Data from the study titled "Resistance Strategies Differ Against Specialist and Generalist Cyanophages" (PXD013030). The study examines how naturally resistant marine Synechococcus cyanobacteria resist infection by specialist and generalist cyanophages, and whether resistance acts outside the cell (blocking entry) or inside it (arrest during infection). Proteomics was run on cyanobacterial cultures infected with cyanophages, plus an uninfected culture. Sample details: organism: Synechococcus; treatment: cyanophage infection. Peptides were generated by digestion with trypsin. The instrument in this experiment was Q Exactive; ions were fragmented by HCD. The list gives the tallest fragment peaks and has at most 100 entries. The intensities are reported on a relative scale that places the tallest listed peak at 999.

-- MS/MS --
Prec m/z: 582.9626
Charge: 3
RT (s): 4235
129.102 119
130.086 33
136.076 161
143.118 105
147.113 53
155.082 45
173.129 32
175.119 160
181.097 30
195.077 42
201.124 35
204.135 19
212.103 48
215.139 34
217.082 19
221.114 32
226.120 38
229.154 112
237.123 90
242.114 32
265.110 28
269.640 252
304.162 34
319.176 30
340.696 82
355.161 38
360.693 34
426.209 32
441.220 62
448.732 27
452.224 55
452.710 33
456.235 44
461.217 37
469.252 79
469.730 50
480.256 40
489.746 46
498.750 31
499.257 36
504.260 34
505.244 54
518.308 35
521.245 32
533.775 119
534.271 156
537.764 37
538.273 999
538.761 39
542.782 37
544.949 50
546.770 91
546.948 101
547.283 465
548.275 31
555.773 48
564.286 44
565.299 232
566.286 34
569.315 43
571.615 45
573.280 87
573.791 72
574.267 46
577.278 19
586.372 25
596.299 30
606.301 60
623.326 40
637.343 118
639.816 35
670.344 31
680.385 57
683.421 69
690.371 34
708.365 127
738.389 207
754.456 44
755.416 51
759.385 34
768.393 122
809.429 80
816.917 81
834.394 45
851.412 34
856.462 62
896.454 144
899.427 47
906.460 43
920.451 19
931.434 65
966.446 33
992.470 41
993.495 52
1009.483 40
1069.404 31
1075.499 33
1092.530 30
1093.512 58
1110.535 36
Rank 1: NPTRPGPMSATVPHER, 99%
Molecular formula: C73H119N25O23S; Calculated monoisotopic mass: 1745.8631 Da; Precursor mass error: +1.6 ppm; Cleavages seen: 13 of 15; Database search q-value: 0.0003; Precursor neutral mass: 1745.866 Da; Residues whose order the peaks leave open: T3-R4, P5-G6
Identified fragments: 538.27 y4, 269.64 y4^2, 738.39 y6, 175.12 y1, 896.45 y8, 768.39 y14^2, 637.34 y5, 546.77 b11-H2O^2, 816.92 y15^2, 809.43 y7, 469.25 b4, 441.22 y3, 606.30 b6-NH3, 1093.51 b11-NH3, 452.22 b4-NH3, 505.24 b10^2, 544.95 y15^3, 469.73 b9^2, 212.10 b2, 555.77 b11^2, 155.08 int. PG, 834.39 b8-NH3, 195.08 b2-NH3, 992.47 b10-NH3, 623.33 b6, 1009.48 b10, 461.22 b9-NH3^2, 1110.54 b11, 639.82 y12^2, 201.12 int. TV, 360.69 b7^2, 759.39 y14-H2O^2, 851.41 b8, 304.16 y2, 521.25 y4-NH3, 221.11 y3^2, 173.13 int. TV-CO, 426.21 b8^2, 1092.53 b11-H2O, 319.18 y5^2, 596.30 b12-H2O^2, 448.73 y8^2